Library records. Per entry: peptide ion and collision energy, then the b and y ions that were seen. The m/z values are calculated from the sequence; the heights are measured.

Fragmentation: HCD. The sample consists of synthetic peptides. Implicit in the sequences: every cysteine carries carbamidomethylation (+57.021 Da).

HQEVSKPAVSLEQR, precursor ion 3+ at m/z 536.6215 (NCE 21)
175.119/22 <y1>
266.125/256 <b2>
303.178/259 <y2>
355.185/36 <b6^2>
395.167/51 <b3>
403.711/83 <b7^2>
432.220/75 <y3>
439.230/206 <b8^2>
450.251/1000 <y8^2>
488.764/359 <b9^2>
494.236/138 <b4>
514.298/30 <y9^2>
532.280/86 <b10^2>
545.304/81 <y4>
557.814/46 <y10^2>
581.268/190 <b5>
588.822/55 <b11^2>
607.349/101 <y11^2>
632.336/378 <y5>
653.344/298 <b12^2>
671.870/606 <y12^2>
709.363/358 <b6>
717.373/24 <b13^2>
731.405/185 <y6>
735.899/520 <y13^2>
802.442/101 <y7>
899.495/214 <y8>

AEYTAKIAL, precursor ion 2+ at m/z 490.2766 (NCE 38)
132.102/465 <y1>
201.087/1000 <b2>
203.139/240 <y2>
308.705/10 <y6^2>
316.223/57 <y3>
364.150/66 <b3>
444.318/285 <y4>
465.198/57 <b4>
515.355/261 <y5>
536.235/54 <b5>
616.403/199 <y6>
664.330/18 <b6>
777.414/72 <b7>
779.466/37 <y7>
848.451/24 <b8>

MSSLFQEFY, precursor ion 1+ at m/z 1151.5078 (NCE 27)
182.081/106 <y1>
219.080/43 <b2>
306.112/117 <b3>
329.150/216 <y2>
419.196/284 <b4>
458.192/89 <y3>
566.264/426 <b5>
586.251/570 <y4>
694.323/508 <b6>
733.319/302 <y5>
823.365/1000 <b7>
846.403/56 <y6>
933.435/51 <y7>
970.434/455 <b8>
1020.467/12 <y8>

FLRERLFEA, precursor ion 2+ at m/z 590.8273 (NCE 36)
219.098/244 <y2>
261.160/326 <b2>
351.706/1000 <b5^2>
366.166/105 <y3>
408.248/131 <b6^2>
417.261/350 <b3>
460.751/247 <y7^2>
481.782/356 <b7^2>
517.293/334 <y8^2>
546.303/962 <b4>
635.351/373 <y5>
764.394/841 <y6>
920.495/181 <y7>

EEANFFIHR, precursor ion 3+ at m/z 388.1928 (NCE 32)
156.593/44 <y2^2>
175.119/529 <y1>
213.135/50 <y3^2>
259.092/38 <b2>
286.669/80 <y4^2>
312.178/655 <y2>
360.203/116 <y5^2>
417.224/41 <y6^2>
425.262/1000 <y3>
444.173/21 <b4>
452.743/24 <y7^2>
572.330/686 <y4>
591.241/16 <b5>
719.399/265 <y5>
833.442/41 <y6>

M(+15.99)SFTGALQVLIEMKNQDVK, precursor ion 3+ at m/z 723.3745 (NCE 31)
147.113/821 <y1>
235.075/979 <b2>
246.181/1000 <y2>
361.208/80 <y3>
382.143/546 <b3>
483.191/63 <b4>
489.267/52 <y4>
496.247/67 <y8^2>
552.790/55 <y9^2>
603.310/448 <y5>
609.332/78 <y10^2>
658.866/62 <y11^2>
722.895/248 <y12^2>
731.405/431 <y6>
779.437/386 <y13^2>
814.956/176 <y14^2>
843.466/711 <y15^2>
862.445/444 <y7>
893.990/633 <y16^2>
967.524/386 <y17^2>
991.488/697 <y8>
1011.040/90 <y18^2>
1104.572/594 <y9>
1217.656/527 <y10>
1316.724/282 <y11>
1444.783/63 <y12>

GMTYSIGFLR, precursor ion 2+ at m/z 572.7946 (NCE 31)
175.119/163 <y1>
189.069/245 <b2>
288.203/83 <y2>
290.117/227 <b3>
303.192/3 <y5^2>
346.708/2 <y6^2>
435.271/81 <y3>
453.180/8 <b4>
478.764/4 <y8^2>
492.293/640 <y4>
540.212/9 <b5>
605.377/334 <y5>
653.296/2 <b6>
692.409/1000 <y6>
855.472/409 <y7>
956.520/343 <y8>

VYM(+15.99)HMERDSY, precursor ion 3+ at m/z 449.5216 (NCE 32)
182.081/451 <y1>
263.139/26 <b2>
274.120/15 <b4^2>
335.146/20 <y5^2>
400.666/23 <y6^2>
469.195/1000 <y7^2>
540.241/129 <y4>
542.713/332 <y8^2>
583.242/75 <b9^2>
624.245/264 <y9^2>
669.284/390 <y5>
800.324/758 <y6>
937.383/726 <y7>
1084.419/23 <y8>

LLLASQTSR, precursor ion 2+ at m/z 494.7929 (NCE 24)
175.119/21 <y1>
227.175/610 <b2>
262.151/10 <y2>
289.648/9 <y5^2>
340.259/153 <b3>
363.199/40 <y3>
381.709/186 <y7^2>
411.297/55 <b4>
438.251/49 <y8^2>
491.257/72 <y4>
578.289/402 <y5>
649.326/562 <y6>
762.410/1000 <y7>
875.495/88 <y8>

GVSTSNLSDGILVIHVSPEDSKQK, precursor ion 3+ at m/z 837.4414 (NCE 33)
147.113/385 <y1>
157.097/795 <b2>
244.129/404 <b3>
275.171/238 <y2>
345.177/106 <b4>
416.214/81 <y7^2>
490.298/426 <y4>
577.794/223 <y10^2>
605.325/123 <y5>
634.336/113 <y11^2>
683.870/111 <y12^2>
734.368/112 <y6>
740.412/243 <y13^2>
825.465/602 <y15^2>
831.421/615 <y7>
882.978/211 <y16^2>
918.453/1000 <y8>
926.494/942 <y17^2>
983.036/280 <y18^2>
1017.521/457 <y9>
1040.058/201 <y19^2>
1083.574/265 <y20^2>
1134.098/125 <y21^2>
1154.580/701 <y10>
1177.614/133 <y22^2>
1267.664/471 <y11>
1366.733/252 <y12>
1479.817/161 <y13>

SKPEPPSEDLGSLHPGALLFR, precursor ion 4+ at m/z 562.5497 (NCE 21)
175.119/3 <y1>
216.134/163 <b2>
218.139/3 <y3^2>
270.145/27 <b5^2>
313.187/9 <b3>
318.671/50 <b6^2>
322.187/6 <y2>
362.187/34 <b7^2>
387.237/34 <y7^2>
426.709/34 <b8^2>
427.587/54 <y12^3>
435.271/8 <y3>
442.230/86 <b4>
455.767/19 <y8^2>
465.930/16 <y13^3>
484.222/135 <b9^2>
508.944/14 <y14^3>
512.309/28 <y9^2>
539.282/62 <b5>
540.764/145 <b10^2>
555.825/90 <y10^2>
569.275/29 <b11^2>
570.305/39 <y16^3>
584.335/1000 <y11^2>
602.656/186 <y17^3>
612.791/6 <b12^2>
636.335/5 <b6>
640.877/158 <y12^2>
676.414/4 <y6>
678.021/147 <y19^3>
698.391/238 <y13^2>
723.367/38 <b7>
737.862/9 <b14^2>
762.912/61 <y14^2>
773.467/54 <y7>
806.428/71 <y15^2>
852.410/25 <b8>
854.954/21 <y16^2>
903.481/13 <y17^2>
910.526/6 <y8>
967.437/97 <b9>

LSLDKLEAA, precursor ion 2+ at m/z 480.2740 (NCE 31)
161.092/474 <y2>
201.123/944 <b2>
290.135/44 <y3>
380.216/65 <y7^2>
403.219/50 <y4>
429.234/123 <b4>
531.314/298 <y5>
557.329/609 <b5>
646.341/801 <y6>
759.425/913 <y7>
799.456/286 <b7>
846.457/1000 <y8>
870.493/90 <b8>

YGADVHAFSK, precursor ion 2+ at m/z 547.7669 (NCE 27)
147.113/152 <y1>
221.092/675 <b2>
234.145/260 <y2>
292.129/202 <b3>
295.158/12 <y5^2>
322.145/3 <b6^2>
344.692/78 <y6^2>
357.664/7 <b7^2>
381.213/212 <y3>
402.206/110 <y7^2>
407.156/303 <b4>
431.198/4 <b8^2>
437.725/582 <y8^2>
452.250/333 <y4>
466.235/1000 <y9^2>
474.714/11 <b9^2>
506.225/85 <b5>
589.309/535 <y5>
643.283/151 <b6>
688.378/274 <y6>
714.321/123 <b7>
803.405/345 <y7>
861.389/121 <b8>
874.442/303 <y8>
931.463/549 <y9>
948.421/84 <b9>

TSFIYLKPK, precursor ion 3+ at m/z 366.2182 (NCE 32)
147.113/158 <y1>
189.087/151 <b2>
244.166/1000 <y2>
324.708/20 <y5^2>
336.155/57 <b3>
372.261/355 <y3>
381.250/53 <y6^2>
485.345/309 <y4>
498.300/12 <y8^2>
648.408/764 <y5>
761.492/226 <y6>